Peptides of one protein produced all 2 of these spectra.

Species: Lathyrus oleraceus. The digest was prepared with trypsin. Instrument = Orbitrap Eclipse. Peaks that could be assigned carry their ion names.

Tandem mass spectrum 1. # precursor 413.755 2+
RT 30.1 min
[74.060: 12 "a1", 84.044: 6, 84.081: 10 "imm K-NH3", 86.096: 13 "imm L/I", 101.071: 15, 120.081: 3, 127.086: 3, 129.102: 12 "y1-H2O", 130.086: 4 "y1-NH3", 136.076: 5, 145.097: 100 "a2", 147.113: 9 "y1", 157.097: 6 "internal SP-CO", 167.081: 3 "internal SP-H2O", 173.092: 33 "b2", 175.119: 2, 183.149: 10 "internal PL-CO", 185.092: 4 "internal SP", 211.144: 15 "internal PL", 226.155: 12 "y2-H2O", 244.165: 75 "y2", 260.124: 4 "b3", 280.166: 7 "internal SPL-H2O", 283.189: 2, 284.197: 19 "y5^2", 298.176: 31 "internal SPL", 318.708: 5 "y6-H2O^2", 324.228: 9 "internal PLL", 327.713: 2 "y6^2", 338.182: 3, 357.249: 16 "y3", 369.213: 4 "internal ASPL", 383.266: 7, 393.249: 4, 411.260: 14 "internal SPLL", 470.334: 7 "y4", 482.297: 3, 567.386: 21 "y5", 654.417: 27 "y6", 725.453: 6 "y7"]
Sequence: TASPLLPK, probability 99%

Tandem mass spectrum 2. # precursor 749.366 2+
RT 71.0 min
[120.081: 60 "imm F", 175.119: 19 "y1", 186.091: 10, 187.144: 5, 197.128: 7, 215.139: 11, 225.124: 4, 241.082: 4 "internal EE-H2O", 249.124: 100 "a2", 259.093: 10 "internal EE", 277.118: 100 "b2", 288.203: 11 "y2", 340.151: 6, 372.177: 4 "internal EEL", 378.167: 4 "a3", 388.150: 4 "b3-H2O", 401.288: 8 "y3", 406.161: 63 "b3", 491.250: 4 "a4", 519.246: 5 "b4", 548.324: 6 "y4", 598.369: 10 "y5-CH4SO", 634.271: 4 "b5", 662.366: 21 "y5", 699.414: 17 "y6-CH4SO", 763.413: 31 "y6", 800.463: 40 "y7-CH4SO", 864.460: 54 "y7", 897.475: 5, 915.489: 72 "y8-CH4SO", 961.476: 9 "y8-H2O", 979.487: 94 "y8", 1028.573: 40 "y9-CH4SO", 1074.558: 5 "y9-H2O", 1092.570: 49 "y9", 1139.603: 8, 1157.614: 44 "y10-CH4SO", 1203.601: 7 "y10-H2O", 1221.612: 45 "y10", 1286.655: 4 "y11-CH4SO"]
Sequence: FEELDTTNM[Oxidation]LLR, probability 99%

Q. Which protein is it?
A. ATP-dependent Clp protease proteolytic subunit (KIW84_033205, A0A9D5AZM9, Pisum sativum).

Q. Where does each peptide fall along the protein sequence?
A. TASPLLPK (66-73), FEELDTTNMLLR (74-85).

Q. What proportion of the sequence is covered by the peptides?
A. Coverage by residue: 20 of 296 (7%).